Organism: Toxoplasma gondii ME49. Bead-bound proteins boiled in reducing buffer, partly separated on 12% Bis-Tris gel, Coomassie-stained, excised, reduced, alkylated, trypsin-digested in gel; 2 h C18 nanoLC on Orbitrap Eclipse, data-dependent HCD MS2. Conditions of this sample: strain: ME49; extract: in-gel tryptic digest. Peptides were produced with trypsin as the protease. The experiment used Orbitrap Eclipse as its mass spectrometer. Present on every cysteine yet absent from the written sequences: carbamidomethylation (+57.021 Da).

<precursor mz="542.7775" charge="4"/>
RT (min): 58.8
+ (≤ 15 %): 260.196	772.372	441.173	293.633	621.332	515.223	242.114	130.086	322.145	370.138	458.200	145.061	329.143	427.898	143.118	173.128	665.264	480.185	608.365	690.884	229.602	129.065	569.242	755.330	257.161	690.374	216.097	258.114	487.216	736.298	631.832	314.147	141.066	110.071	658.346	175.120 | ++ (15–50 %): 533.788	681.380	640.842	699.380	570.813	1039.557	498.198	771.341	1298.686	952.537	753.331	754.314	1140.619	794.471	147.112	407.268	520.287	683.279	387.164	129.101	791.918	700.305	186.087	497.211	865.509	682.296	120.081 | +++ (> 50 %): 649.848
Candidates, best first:
  SGAGNAGAGGAVGTTSSALHHFLK (prob. 0.99)
Precursor error: +1.8 ppm | Intensity explained: 76% | Cleavages seen: 19 of 23 | Protein: AP2 domain transcription factor AP2VIII-2 (AP2VIII2, S8GJZ9) | Protein positions: 973-996 | Precursor neutral mass: 2167.081 Da | Residues whose order the peaks leave open: S1-G2, G4-N5
Peaks accounted for: 649.848 y(12)(2+), 681.380 y(5), 640.842 y(12)-18(2+), 699.380 y(13)(2+), 570.813 y(10)(2+), 1039.557 y(9), 498.198 b(7)-17, 771.341 b(11), 1298.686 y(12), 952.537 y(8), 753.331 b(11)-18, 754.314 b(11)-17, 1140.619 y(10), 794.471 y(6), 147.112 y(1), 407.268 y(3), 520.287 y(9)(2+), 683.279 b(10)-17, 387.164 b(5), 129.101 y(1)-18, 791.918 y(16)(2+), 700.305 b(10), 186.087 internal-NA, 497.211 b(7)-18, 865.509 y(7), 682.296 b(10)-18, 120.081 immonium F, 260.196 y(2), 441.173 b(6)-17, 621.332 y(11)(2+), 515.223 b(7), 130.086 y(1)-17, 370.138 b(5)-17, 458.200 b(6), 145.061 b(2), 129.065 internal-GA, 569.242 b(8)-17, 690.374 y(13)-18(2+), 216.097 b(3), 314.147 internal-AGNA, 110.071 immonium H